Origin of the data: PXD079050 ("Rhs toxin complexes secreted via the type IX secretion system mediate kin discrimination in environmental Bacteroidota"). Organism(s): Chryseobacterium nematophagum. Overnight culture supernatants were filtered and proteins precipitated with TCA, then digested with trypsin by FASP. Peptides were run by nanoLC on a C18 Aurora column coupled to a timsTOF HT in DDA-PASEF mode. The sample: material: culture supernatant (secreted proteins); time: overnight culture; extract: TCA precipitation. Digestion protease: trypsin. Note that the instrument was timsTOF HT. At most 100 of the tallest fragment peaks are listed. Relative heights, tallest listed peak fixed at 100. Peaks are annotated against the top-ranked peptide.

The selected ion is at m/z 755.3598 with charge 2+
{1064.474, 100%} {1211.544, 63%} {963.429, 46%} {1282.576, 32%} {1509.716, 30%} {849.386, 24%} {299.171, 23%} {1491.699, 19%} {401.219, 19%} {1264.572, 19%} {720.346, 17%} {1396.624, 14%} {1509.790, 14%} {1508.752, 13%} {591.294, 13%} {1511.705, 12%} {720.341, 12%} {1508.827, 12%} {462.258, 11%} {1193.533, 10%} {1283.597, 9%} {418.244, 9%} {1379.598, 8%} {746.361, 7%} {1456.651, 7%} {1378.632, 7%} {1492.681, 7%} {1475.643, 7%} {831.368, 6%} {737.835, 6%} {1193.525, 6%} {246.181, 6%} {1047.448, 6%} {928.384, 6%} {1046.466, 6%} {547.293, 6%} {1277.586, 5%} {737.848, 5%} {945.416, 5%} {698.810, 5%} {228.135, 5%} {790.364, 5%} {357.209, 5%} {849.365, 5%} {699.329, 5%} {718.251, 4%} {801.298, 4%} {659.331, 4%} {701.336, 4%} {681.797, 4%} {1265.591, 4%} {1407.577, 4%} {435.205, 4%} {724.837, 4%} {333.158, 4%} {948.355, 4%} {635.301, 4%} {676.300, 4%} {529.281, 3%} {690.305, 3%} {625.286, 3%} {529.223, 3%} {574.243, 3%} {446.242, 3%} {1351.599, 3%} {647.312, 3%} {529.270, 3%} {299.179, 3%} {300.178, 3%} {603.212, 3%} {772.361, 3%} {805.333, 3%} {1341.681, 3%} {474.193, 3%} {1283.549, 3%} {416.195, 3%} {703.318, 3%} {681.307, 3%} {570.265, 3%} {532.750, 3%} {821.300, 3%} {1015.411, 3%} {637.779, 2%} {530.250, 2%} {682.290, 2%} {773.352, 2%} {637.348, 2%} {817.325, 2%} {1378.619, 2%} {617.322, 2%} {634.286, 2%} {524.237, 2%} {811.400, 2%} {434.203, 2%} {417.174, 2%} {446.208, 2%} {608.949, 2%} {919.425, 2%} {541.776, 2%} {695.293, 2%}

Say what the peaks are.
246.181: y(2) +VK
462.258: y(4) +SE
591.294: y(5) +E
720.341: y(6) +E
849.386: y(7) +E
963.429: y(8) +N
1064.474: y(9) +T
532.750: y(9)++
1211.544: y(10) +F
1282.576: y(11) +A
1396.624: y(12) +N
698.810: y(12)++
228.135: b(2) +IN
299.171: b(3) +A
446.242: b(4) +F
547.293: b(5) +T
790.364: b(7) +NE
919.425: b(8) +E
357.209: y(3)-H2O
703.318: y(6)-NH3
831.368: y(7)-H2O
416.195: y(7)-H2O++
945.416: y(8)-H2O
1046.466: y(9)-H2O
1047.448: y(9)-NH3
524.237: y(9)-NH3++
1193.533: y(10)-H2O
1264.572: y(11)-H2O
1378.619: y(12)-H2O
1379.598: y(12)-NH3
690.305: y(12)-NH3++
529.281: b(5)-H2O
772.361: b(7)-H2O
773.352: b(7)-NH3
418.244: a(4)
746.361: prec-H2O++
1509.716: prec
333.158: internal NAF
434.203: internal NAFT

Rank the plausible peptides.
INAFTNEEESEVK, 99%

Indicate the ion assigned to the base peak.
The peak at m/z 1064.474 is y(9): the last 9 residues (TNEEESEVK), charge 1+.

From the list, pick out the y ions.
y2, y4, y5, y6, y7, y8, y9, y10, y11 and y12.